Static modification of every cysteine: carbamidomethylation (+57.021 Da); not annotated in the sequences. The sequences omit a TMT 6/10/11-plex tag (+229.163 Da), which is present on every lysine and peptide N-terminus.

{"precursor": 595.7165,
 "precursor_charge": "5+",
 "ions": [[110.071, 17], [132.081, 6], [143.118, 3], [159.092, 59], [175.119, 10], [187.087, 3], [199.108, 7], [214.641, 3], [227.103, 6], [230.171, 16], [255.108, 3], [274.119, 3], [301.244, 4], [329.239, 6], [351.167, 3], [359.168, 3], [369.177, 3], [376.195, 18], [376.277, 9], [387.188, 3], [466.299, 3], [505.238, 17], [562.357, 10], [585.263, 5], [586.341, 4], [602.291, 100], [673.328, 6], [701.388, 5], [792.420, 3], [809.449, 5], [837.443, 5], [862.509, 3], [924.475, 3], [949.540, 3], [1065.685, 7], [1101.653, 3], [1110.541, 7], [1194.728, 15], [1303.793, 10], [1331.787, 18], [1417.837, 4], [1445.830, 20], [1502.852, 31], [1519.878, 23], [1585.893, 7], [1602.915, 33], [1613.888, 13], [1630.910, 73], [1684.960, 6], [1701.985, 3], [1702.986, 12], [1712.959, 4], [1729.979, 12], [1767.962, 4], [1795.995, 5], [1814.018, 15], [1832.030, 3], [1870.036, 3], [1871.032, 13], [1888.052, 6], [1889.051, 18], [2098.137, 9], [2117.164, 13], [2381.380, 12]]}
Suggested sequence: VHELKEHNGQVTGIDWAPESNR - almost certain
PTMs: only the fixed ones
Matched intensity: 73%
Backbone bonds with an ion: 15 of 21
Source protein: Actin-related protein 2/3 complex subunit 1B (ARPC1B, O15143)
Species: Homo sapiens
Annotation:
  110.071 Imm-H
  159.092 Imm-W
  175.119 y1
  199.108 PE-CO internal
  227.103 PE internal
  230.171 whole tag
  301.244 a1
  329.239 b1
  359.168 y3-NH3
  376.195 y3
  387.188 TGID internal
  466.299 b2
  505.238 y4
  585.263 y5-NH3
  602.291 y5
  673.328 y6
  1065.685 b5
  1194.728 b6
  1303.793 a7
  1331.787 b7
  1417.837 a8
  1445.830 b8
  1502.852 b9
  1602.915 a10
  1613.888 b10-NH3
  1630.910 b10
  1701.985 a11
  1712.959 b11-NH3
  1729.979 b11
  1870.036 b13-H2O
  1871.032 b13-NH3
  1888.052 b13
  2098.137 b15-H2O

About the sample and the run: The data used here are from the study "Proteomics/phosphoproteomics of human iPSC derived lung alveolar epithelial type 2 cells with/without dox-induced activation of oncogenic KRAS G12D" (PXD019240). The biological source of the sample is Homo sapiens. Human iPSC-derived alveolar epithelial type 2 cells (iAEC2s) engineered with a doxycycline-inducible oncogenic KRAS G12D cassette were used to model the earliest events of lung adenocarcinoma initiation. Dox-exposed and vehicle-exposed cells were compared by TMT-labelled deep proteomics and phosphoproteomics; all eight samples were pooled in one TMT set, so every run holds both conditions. Conditions of this sample: strain: iPSC line with NKX2-1 GFP and SFTPC tdTomato reporters; material: iPSC-derived alveolar epithelial type 2 cells; genotype: doxycycline-inducible KRAS G12D in AAVS1; extract: whole proteome; tmt mix: doxycycline vs vehicle. Digestion of the proteins employed trypsin. Spectra from Q Exactive HF-X. Processing: isotope clusters collapsed and converted to charge 1; other peaks left as measured.